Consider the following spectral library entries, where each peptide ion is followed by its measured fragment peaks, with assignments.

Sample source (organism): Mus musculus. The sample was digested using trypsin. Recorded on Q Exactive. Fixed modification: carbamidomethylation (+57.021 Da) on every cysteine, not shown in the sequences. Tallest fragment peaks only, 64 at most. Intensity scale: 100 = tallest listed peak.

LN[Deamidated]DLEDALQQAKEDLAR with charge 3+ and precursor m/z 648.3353
[136.074, 10%]; [143.117, 3%]; [147.112, 2%];
[157.100, 3%]; [159.098, 11%]; [169.115, 3%];
[171.117, 3%]; [173.124, 4%]; [175.118, 7%] "y1";
[176.070, 2%]; [178.052, 5%]; [183.125, 5%];
[185.100, 2%]; [187.111, 5%]; [193.096, 5%];
[199.154, 6%]; [201.123, 5%] "a2"; [203.052, 3%];
[210.024, 3%]; [215.130, 3%]; [220.081, 4%];
[221.098, 3%]; [227.134, 5%]; [229.117, 3%] "b2";
[231.074, 3%]; [243.133, 2%]; [244.165, 5%];
[245.134, 3%]; [250.118, 3%]; [260.112, 100%];
[274.186, 2%]; [278.112, 2%]; [286.126, 3%];
[298.139, 3%]; [300.137, 2%]; [316.131, 3%];
[331.207, 4%]; [342.189, 4%]; [343.174, 3%];
[344.143, 4%] "b3"; [359.228, 8%]; [411.221, 2%];
[429.210, 2%]; [446.235, 3%]; [474.249, 3%];
[547.281, 3%]; [566.366, 3%]; [600.331, 2%];
[602.324, 3%]; [603.307, 8%] "y5"; [673.357, 2%];
[679.353, 2%] "y12(2+)"; [731.403, 5%] "y6"; [743.878, 2%] "y13(2+)";
[777.378, 3%]; [802.439, 6%] "y7"; [913.469, 2%] "y8-17";
[915.448, 2%] "y16(2+)"; [915.934, 3%]; [930.499, 5%] "y8";
[931.484, 2%]; [1041.532, 2%] "y9-17"; [1058.560, 6%] "y9";
[1171.639, 2%] "y10"
P(correct): 98%